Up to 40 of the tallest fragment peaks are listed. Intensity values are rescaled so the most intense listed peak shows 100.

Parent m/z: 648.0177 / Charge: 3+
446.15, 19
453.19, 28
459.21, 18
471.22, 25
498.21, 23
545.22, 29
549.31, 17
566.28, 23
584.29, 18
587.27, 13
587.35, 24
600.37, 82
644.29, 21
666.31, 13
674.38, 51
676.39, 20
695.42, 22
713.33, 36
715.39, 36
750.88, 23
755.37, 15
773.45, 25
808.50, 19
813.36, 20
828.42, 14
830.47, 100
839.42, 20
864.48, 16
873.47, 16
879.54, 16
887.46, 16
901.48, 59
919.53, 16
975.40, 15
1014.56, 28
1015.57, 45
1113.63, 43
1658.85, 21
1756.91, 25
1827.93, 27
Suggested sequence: AAEEPVSEVTVGVSVLAER (very likely)
Mods: none | Elemental formula: C83H140N22O31 | Calculated mass: 1941.0055 Da | Mass error: +13.3 ppm | Explained intensity: 23% | Bond coverage: 6 of 18 | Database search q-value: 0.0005 | From protein: Protein kinase C delta type (PRKCD, Q05655) | Location: 76-94 | Species: Homo sapiens | Residues whose order the peaks leave open: A1-P5, V6-E8, V9-V11, V15-R19
Annotated peaks: y5 (587.35) | y6 (674.38) | y7 (773.45) | y8 (830.47) | b5 (498.21) | b8 (813.36) | b7-H2O (666.31)

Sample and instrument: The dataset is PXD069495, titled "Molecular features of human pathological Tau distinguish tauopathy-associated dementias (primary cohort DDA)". Organism: Homo sapiens. Sample details: material: cerebral cortex; clinical group: chronic traumatic encephalopathy; extract: sarkosyl-insoluble fraction. Enzyme: trypsin. Measured on timsTOF Pro.